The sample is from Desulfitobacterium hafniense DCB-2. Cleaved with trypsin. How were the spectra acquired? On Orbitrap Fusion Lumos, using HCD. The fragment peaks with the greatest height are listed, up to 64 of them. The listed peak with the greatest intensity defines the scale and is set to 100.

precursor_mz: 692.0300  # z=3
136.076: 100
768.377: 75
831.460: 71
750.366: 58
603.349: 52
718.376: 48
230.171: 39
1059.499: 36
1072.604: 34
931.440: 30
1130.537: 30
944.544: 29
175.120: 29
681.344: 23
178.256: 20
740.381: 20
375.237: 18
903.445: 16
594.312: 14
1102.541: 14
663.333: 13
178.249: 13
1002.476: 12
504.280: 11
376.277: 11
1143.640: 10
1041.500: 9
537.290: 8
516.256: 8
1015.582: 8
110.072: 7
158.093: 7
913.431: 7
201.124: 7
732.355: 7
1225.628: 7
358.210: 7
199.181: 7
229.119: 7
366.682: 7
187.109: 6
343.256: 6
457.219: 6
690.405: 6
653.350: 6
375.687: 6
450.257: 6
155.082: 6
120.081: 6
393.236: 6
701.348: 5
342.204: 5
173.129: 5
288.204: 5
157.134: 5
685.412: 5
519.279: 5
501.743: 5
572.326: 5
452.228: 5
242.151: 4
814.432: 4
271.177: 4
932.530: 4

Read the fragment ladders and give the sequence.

A neutral mass of 2073.068 Da follows from the precursor at m/z 692.0300 with charge 3+.

y ions in order from the C-terminus, measured from water plus a proton (19.018):
y1 175.120: +156.102 = R
y2 288.204: +113.084 = L/I
y3 375.237: +87.033 = S
y4 504.280: +129.043 = E
y5 603.349: +99.069 = V
y6 718.376: +115.027 = D
y7 831.460: +113.084 = L/I
y8 944.544: +113.084 = L/I
y9 1015.582: +71.038 = A
y10 1072.604: +57.022 = G
y11 1143.640: +71.036 = A
The gap from the last y ion to the whole peptide (MH+) is 930.44, which corresponds to a gap, left open

The b series goes from the N-terminus, and its starting value is a proton (1.007):
b1 393.236: +392.229 = Y with the terminal +229.16
b2 450.257: +57.021 = G
b3 537.290: +87.033 = S
b4 594.312: +57.022 = G
b5 681.344: +87.032 = S
b6 768.377: +87.033 = S
b7 931.440: +163.063 = Y
b8 1002.476: +71.036 = A
b9 1059.499: +57.023 = G
b10 1130.537: +71.038 = A

Match: (tmt)-YGSGSSYAGAIIDVESLR, calculated mass 2073.058 Da. Caveat: nothing in these steps tells L from I.

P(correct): 99%
What each peak is: 136.076 immonium Y, 158.093 y1-NH3, 173.129 int(SL-CO), 175.120 y1, 201.124 int(SL), 229.119 int(ID), 230.171 cleaved tag, 242.151 int(GAI), 271.177 y2-NH3, 288.204 y2, 342.204 int(IID), 358.210 y3-NH3, 375.237 y3, 393.236 b1, 450.257 b2, 504.280 y4, 519.279 b3-H2O, 537.290 b3, 572.326 y11^2, 594.312 b4, 603.349 y5, 653.350 a5, 663.333 b5-H2O, 681.344 b5, 701.348 y6-NH3, 718.376 y6, 740.381 a6, 750.366 b6-H2O, 768.377 b6, 814.432 y7-NH3, 831.460 y7, 903.445 a7, 913.431 b7-H2O, 931.440 b7, 944.544 y8, 1002.476 b8, 1015.582 y9, 1059.499 b9, 1072.604 y10, 1102.541 a10, 1130.537 b10, 1143.640 y11